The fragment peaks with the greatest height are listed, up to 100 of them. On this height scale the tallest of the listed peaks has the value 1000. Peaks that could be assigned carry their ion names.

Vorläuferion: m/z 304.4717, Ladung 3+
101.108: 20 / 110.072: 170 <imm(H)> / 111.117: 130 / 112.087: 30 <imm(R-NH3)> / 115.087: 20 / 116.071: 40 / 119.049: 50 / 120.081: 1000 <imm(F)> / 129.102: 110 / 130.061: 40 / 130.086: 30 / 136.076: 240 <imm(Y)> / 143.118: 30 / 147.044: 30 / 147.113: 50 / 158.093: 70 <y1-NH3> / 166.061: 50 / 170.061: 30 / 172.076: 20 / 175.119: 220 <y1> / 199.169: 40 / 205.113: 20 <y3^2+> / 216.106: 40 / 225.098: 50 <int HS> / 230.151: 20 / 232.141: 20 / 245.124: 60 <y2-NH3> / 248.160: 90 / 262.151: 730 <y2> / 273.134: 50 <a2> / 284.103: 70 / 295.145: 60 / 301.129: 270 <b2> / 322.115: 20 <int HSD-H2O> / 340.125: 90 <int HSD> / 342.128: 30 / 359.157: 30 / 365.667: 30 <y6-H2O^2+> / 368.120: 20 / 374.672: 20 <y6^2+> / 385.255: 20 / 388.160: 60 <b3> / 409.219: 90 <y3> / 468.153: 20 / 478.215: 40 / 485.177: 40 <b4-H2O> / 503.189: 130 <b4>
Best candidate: YHSDFSR
Confidence: almost certain, 99%
Alternatives: none found
Modifications: none
Molecular formula: C40H54N12O13
Calculated mass: 910.3933 Da
Error: -0.1 ppm
Matched intensity: 75%
Bond coverage: 6 of 6
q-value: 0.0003
Observed mass: 910.393 Da

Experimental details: Taxon: Mus musculus. Peptides were generated by digestion with trypsin. MS used: Q Exactive.